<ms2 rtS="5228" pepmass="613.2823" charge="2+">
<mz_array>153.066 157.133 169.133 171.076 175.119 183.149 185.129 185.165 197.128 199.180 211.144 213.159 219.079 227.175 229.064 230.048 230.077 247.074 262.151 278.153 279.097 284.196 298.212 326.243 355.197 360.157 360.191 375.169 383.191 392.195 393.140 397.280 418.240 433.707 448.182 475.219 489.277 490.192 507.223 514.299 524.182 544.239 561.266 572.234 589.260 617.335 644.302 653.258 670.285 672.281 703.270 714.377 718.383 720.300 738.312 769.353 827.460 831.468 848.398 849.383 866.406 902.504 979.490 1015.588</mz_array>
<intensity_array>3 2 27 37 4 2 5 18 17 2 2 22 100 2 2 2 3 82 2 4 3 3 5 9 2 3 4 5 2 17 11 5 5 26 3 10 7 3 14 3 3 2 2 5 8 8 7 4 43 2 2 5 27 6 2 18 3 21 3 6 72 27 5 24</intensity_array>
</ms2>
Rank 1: DMLPVYDNMK
Conf.: almost certain
Modifications: none
Molecular formula: C53H84N12O17S2
Intensity explained: 64%
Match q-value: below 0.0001
From protein: Protein GrpE (grpE, Q5LWF4)
Protein's organism: Ruegeria pomeroyi
Measured neutral mass: 1224.550 Da
Ions assigned:
  278.15 y2 +MK
  392.20 y3 +N
  507.22 y4 +D
  670.29 y5 +Y
  769.35 y6 +V
  866.41 y7 +P
  433.71 y7²⁺
  979.49 y8 +L
  247.07 b2 +DM
  360.16 b3 +L
  375.17 y3-NH3
  490.19 y4-NH3
  653.26 y5-NH3
  848.40 y7-H2O
  849.38 y7-NH3
  229.06 b2-H2O
  219.08 a2
  169.13 PV-CO internal
  183.15 LP-CO internal
  197.13 PV internal
  211.14 LP internal
  230.08 DN internal
  279.10 YD internal
  360.19 PVY internal
  393.14 YDN internal
  475.22 PVYD internal
  524.18 YDNM internal
  589.26 PVYDN internal
  720.30 PVYDNM internal

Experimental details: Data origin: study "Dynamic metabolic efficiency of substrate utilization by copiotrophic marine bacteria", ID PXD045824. The study covers Alteromonas macleodii and Ruegeria pomeroyi DSS-3. Conditions of this sample: strain: DSS-3; material: cells; medium: acetate. The peptides result from digestion with trypsin. Spectrometer: Orbitrap Fusion.